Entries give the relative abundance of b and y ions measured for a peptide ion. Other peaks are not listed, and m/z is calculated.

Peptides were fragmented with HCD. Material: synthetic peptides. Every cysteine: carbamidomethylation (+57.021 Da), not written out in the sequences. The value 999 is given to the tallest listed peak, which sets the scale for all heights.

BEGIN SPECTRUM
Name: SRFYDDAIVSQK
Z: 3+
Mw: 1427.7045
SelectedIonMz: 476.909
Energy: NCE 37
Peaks
147.11 Th / 125 "y1+"
231.14 Th / 5 "y4++"
244.14 Th / 85 "b2+"
275.17 Th / 82 "y2+"
362.20 Th / 403 "y3+"
391.21 Th / 80 "b3+"
461.27 Th / 450 "y4+"
554.27 Th / 89 "b4+"
574.36 Th / 115 "y5+"
645.39 Th / 17 "y6+"
669.30 Th / 232 "b5+"
784.33 Th / 999 "b6+"
855.36 Th / 297 "b7+"
968.45 Th / 21 "b8+"
END SPECTRUM

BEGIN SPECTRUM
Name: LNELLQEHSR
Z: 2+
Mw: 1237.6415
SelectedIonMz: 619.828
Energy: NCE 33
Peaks
175.12 Th / 107 "y1+"
228.13 Th / 507 "b2+"
262.15 Th / 156 "y2+"
328.66 Th / 20 "y5++"
357.18 Th / 674 "b3+"
385.20 Th / 53 "y6++"
399.21 Th / 260 "y3+"
441.74 Th / 92 "y7++"
470.26 Th / 159 "b4+"
506.26 Th / 88 "y8++"
528.25 Th / 326 "y4+"
563.29 Th / 164 "y9++"
583.34 Th / 19 "b5+"
656.31 Th / 759 "y5+"
711.40 Th / 10 "b6+"
769.40 Th / 999 "y6+"
840.45 Th / 11 "b7+"
882.48 Th / 485 "y7+"
977.51 Th / 14 "b8+"
1011.52 Th / 443 "y8+"
1064.54 Th / 12 "b9+"
1125.56 Th / 133 "y9+"
END SPECTRUM

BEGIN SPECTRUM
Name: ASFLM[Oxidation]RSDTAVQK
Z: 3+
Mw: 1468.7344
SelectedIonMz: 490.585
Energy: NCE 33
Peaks
147.11 Th / 401 "y1+"
159.08 Th / 406 "b2+"
273.67 Th / 8 "y5++"
275.17 Th / 334 "y2+"
306.14 Th / 42 "b3+"
374.24 Th / 151 "y3+"
419.23 Th / 13 "b4+"
445.28 Th / 85 "y4+"
452.75 Th / 97 "y8++"
462.72 Th / 6 "b8++"
513.24 Th / 32 "b9++"
526.26 Th / 593 "y9++"
546.32 Th / 200 "y5+"
548.76 Th / 6 "b10++"
582.81 Th / 999 "y10++"
656.34 Th / 590 "y11++"
661.35 Th / 37 "y6+"
699.86 Th / 394 "y12++"
748.38 Th / 34 "y7+"
1025.47 Th / 55 "b9+"
1051.52 Th / 7 "y9+"
END SPECTRUM

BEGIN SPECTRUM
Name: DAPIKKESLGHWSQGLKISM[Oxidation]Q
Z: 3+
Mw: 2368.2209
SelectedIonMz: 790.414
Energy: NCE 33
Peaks
147.08 Th / 999 "y1+"
187.07 Th / 390 "b2+"
284.12 Th / 686 "b3+"
294.11 Th / 315 "y2+"
381.14 Th / 285 "y3+"
397.21 Th / 112 "b4+"
494.23 Th / 72 "y4+"
588.82 Th / 480 "b11++"
622.32 Th / 190 "y5+"
665.83 Th / 55 "y11++"
681.86 Th / 153 "b12++"
725.38 Th / 158 "b13++"
735.41 Th / 71 "y6+"
782.44 Th / 104 "b7+"
789.41 Th / 48 "b14++"
792.43 Th / 218 "y7+"
817.92 Th / 163 "b15++"
858.92 Th / 63 "y15++"
874.46 Th / 113 "b16++"
920.49 Th / 70 "y8+"
922.97 Th / 110 "y16++"
938.51 Th / 112 "b17++"
987.02 Th / 127 "y17++"
1007.52 Th / 263 "y9+"
1039.58 Th / 60 "b10+"
1176.64 Th / 56 "b11+"
1193.60 Th / 79 "y10+"
END SPECTRUM